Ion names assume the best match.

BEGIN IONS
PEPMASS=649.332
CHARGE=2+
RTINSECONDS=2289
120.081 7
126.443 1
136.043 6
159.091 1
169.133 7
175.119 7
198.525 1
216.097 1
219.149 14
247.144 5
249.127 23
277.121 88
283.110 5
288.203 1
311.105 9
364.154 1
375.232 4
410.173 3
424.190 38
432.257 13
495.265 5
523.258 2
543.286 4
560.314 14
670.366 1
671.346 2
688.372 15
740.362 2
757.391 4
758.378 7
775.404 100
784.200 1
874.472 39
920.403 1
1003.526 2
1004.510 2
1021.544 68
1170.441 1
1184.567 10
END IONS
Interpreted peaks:
| m/z | ion |
|---|---|
| 120.081 | Imm-F |
| 175.119 | y1 |
| 216.097 | SQ internal |
| 219.149 | FV-CO internal |
| 247.144 | FV internal |
| 249.127 | a2 |
| 277.121 | b2 |
| 283.110 | M(+31.99)F-CO internal |
| 288.203 | y2 |
| 311.105 | M(+31.99)F internal |
| 375.232 | y3 |
| 410.173 | M(+31.99)FV internal |
| 424.190 | b3 |
| 432.257 | y4 |
| 495.265 | a4 |
| 523.258 | b4 |
| 543.286 | y5-NH3 |
| 560.314 | y5 |
| 670.366 | y6-H2O |
| 671.346 | y6-NH3 |
| 688.372 | y6 |
| 757.391 | y7-H2O |
| 758.378 | y7-NH3 |
| 775.404 | y7 |
| 874.472 | y8 |
| 1003.526 | y9-H2O |
| 1004.510 | y9-NH3 |
| 1021.544 | y9 |
| 1184.567 | y10 |
Call: LM(+31.99)FVSQQGSIR
Confidence: 0.90
Modifications: dioxidation on M2; Elemental formula: C55H92N16O18S; Monoisotopic mass: 1296.6496 Da; Matched intensity: 95%; Bonds covered: 10 of 10; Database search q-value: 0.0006; Taxon: Sordaria macrospora; Neutral mass: 1296.649 Da

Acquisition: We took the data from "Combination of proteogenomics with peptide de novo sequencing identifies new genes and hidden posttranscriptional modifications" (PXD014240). organism=Sordaria macrospora. Sample conditions: strain: R19027 (wild type); genotype: wild type; genome: PRJNA391581; material: mycelium; time: 7 days; medium: BMM liquid medium; method: trypsin digestion, pH 8. The proteins had been digested by trypsin.